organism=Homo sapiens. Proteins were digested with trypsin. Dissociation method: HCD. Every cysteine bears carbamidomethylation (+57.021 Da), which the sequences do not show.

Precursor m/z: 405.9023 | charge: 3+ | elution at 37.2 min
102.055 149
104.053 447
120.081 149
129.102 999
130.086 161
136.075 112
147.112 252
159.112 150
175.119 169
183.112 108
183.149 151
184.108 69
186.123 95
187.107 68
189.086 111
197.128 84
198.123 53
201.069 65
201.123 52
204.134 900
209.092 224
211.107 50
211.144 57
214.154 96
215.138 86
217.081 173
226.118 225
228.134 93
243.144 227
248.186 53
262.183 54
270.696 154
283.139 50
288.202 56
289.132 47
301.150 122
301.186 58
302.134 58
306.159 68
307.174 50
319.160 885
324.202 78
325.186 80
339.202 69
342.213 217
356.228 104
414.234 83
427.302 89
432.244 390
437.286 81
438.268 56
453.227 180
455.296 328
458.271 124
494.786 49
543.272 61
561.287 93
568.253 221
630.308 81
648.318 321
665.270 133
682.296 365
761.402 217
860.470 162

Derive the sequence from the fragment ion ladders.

Neutral precursor mass: 1214.685 Da, from m/z 405.9023 at charge 3+.

The y series goes from the C-terminus, and its starting value is water plus a proton (19.018):
y1 147.112: +128.094 = K
y2 204.134: +57.022 = G
y3 319.160: +115.026 = a mass that would fit D
y4 432.244: +113.084 = L/I
y5 561.287: +129.043 = E
y6 648.318: +87.031 = S
y7 761.402: +113.084 = L/I
y8 860.470: +99.068 = V
MH+ - last y ion: 355.22 = unidentified residues

b ladder, starting at 1.007 for a proton, read from the N-terminus:
b2 228.134: +227.127 = a gap (could be A + R, or L/I + N, or Q + V, in either order)
b3 356.228: +128.094 = K
b4 455.296: +99.068 = V

These steps get as far as <gap 227.127>KVLSEL<gap 115.026>GK, leaving the gaps open. L = Leu or Ile.

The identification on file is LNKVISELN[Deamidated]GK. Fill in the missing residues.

LN weighs 227.127, for the gap of 227.127.
N[Deamidated] weighs 115.027, for the gap of 115.026.
The whole peptide comes to 1214.687 Da, against 1214.685 measured.

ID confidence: 99%
Fragment matches: 129.102 (y1-H2O), 204.134 (y2), 319.160 (y3), 432.244 (y4), 455.296 (b4), 648.318 (y6), 147.112 (y1), 243.144 (int(NK)), 761.402 (y7), 342.213 (int(NKV)), 217.081 (int(SE)), 860.470 (y8), 130.086 (y1-NH3), 102.055 (imm(E)), 301.150 (y3-H2O), 189.086 (int(SE-CO)), 183.112 (int(IS-H2O)), 356.228 (b3), 186.123 (y2-H2O), 561.287 (y5), 228.134 (b2), 427.302 (a4), 414.234 (y4-H2O), 630.308 (y6-H2O), 437.286 (b4-H2O), 339.202 (b3-NH3), 187.107 (y2-NH3), 543.272 (y5-H2O), 302.134 (y3-NH3), 438.268 (b4-NH3), 201.123 (int(IS)), 211.107 (b2-NH3), 494.786 (y9 2+)